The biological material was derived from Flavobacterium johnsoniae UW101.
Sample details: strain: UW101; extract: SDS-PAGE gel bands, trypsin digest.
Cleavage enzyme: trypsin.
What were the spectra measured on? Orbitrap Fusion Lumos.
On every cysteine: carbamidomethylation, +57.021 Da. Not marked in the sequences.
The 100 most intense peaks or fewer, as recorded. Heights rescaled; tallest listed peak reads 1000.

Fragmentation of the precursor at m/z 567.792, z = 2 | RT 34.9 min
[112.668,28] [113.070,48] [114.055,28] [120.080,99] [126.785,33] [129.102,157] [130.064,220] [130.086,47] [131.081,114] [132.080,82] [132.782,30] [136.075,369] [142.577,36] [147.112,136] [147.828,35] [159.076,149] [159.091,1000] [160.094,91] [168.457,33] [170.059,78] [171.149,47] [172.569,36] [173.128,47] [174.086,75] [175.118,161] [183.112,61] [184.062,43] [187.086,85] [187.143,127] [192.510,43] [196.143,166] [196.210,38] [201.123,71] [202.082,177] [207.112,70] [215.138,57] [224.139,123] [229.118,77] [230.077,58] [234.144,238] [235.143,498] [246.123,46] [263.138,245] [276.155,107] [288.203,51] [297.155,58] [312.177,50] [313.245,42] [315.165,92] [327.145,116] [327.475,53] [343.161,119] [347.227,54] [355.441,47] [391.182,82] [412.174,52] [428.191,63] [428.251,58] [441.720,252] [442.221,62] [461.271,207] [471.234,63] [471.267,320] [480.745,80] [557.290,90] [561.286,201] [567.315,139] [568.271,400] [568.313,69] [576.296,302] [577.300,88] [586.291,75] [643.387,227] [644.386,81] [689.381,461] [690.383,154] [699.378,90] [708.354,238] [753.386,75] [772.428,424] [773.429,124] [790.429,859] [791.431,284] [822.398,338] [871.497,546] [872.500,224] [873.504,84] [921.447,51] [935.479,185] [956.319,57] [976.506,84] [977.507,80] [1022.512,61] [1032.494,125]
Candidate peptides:
* ASWTIDNISK: 0.99
Calculated monoisotopic mass: 1133.5717 Da
Protein: Aminopeptidase N (Fjoh_1551, A5FJN6)
Position in protein: 62-71
Species: Flavobacterium johnsoniae
Order not shown by the fragments: A1-S2
Matched peaks:
147.11,y(1)
234.14,y(2)
347.23,y(3)
461.27,y(4)
576.30,y(5)
689.38,y(6)
790.43,y(7)
976.51,y(8)
159.08,b(2)
129.10,y(1)-H2O
130.09,y(1)-NH3
327.15,b(3)-H2O
428.19,b(4)-H2O
131.08,a(2)
343.16,int(IDN)
159.09,imm W
160.09,imm W 13C
577.30,y(5) 13C
690.38,y(6) 13C
791.43,y(7) 13C
977.51,y(8) 13C
Further peaks fit a co-eluting peptide: NSLNFGLDEK (2+), giving b(2) 202.08, y(2) 276.16, b(3) 315.17, y(3) 391.18, y(5) 561.29, y(6) 708.35, y(7) 822.40, y(8) 935.48, y(9) 1022.51